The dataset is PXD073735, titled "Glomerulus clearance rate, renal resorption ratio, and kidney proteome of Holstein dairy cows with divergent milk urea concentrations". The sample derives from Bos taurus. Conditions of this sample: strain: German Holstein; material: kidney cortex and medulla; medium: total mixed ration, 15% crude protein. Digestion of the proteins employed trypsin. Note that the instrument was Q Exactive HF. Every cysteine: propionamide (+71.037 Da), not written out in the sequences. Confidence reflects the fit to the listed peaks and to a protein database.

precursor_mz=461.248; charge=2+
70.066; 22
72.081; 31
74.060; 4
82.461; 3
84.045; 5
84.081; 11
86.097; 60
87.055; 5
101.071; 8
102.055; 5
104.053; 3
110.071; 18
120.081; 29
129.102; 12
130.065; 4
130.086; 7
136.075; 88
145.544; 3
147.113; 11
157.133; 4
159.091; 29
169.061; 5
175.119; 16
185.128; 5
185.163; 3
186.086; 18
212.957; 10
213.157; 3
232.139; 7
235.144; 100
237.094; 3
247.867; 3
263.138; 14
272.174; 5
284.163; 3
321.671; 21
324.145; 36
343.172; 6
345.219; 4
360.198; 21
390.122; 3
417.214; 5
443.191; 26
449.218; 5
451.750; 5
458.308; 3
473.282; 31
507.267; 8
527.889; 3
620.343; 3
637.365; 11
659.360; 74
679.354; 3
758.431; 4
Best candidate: YVWLQGR [90%]
Share of listed intensity explained: 65%; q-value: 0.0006; Protein match: N-acylglucosamine 2-epimerase (RENBP, Q2KIS1)
Interpreted peaks: {"72.08": "imm(V)", "84.05": "imm(Q-NH3)", "86.10": "imm(L/I)", "101.07": "imm(Q)", "136.08": "imm(Y)", "159.09": "imm(W)", "175.12": "y1", "186.09": "int. QG", "232.14": "y2", "235.14": "a2", "263.14": "b2", "321.67": "y5-NH3^2", "343.17": "y3-NH3", "360.20": "y3", "449.22": "b3", "473.28": "y4", "659.36": "y5", "758.43": "y6"}